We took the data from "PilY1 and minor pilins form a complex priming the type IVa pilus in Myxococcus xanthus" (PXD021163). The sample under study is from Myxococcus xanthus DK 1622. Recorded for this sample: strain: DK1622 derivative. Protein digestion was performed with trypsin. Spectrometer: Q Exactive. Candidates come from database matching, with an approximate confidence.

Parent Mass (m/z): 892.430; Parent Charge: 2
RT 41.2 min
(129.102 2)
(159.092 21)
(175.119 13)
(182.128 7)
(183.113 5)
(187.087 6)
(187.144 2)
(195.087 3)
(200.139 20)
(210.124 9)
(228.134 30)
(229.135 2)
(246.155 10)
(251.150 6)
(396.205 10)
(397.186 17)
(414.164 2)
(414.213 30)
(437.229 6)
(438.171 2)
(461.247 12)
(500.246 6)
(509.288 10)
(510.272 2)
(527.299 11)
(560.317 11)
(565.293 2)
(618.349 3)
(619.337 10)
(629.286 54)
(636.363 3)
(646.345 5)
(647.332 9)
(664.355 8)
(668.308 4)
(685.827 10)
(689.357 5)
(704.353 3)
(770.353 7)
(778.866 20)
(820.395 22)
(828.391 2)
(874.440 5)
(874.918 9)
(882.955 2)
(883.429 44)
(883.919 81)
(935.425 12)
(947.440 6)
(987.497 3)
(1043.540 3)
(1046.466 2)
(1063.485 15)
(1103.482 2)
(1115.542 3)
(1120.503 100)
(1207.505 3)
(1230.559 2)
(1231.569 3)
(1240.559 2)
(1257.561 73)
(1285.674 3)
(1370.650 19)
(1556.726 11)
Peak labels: {"y10": 1120.503, "precursor-NH3 2+": 883.919, "y11": 1257.561, "y11 2+": 629.286, "precursor-H2O 2+": 883.429, "b3": 414.213, "b2": 228.134, "y7": 820.395, "imm W": 159.092, "y13 2+": 778.866, "a2": 200.139, "y12": 1370.650, "b3-NH3": 397.186, "y9": 1063.485, "y1": 175.119, "y4": 461.247, "y8": 935.425, "y5": 560.317, "y13": 1556.726, "b4": 527.299, "y2": 246.155, "y12 2+": 685.827, "b3-H2O": 396.205, "b4-H2O": 509.288, "b5-NH3": 647.332, "b2-H2O": 210.124, "b5": 664.355, "y13-NH3 2+": 770.353, "WLH internal": 437.229, "LH internal": 251.150, "b8-NH3": 947.440, "b5-H2O": 646.345, "y6": 689.357, "HG internal": 195.087, "b6-NH3": 704.353, "a5": 636.363, "y10-NH3": 1103.482, "y9-NH3": 1046.466, "HGQD internal": 438.171, "b4-NH3": 510.272}
Matches: {"QVWLHGQDMEVSQAR": "confident"}
Elemental formula: C76H118N24O24S | Intensity explained: 89% | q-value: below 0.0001 | Protein: Aminopeptidase (MXAN_1197, Q1DD17) | Residues: 82-96 | Protein's organism: Myxococcus xanthus | Measured neutral mass: 1782.845 Da | Order not fixed by the main ion series: Q1-V2, S12-Q13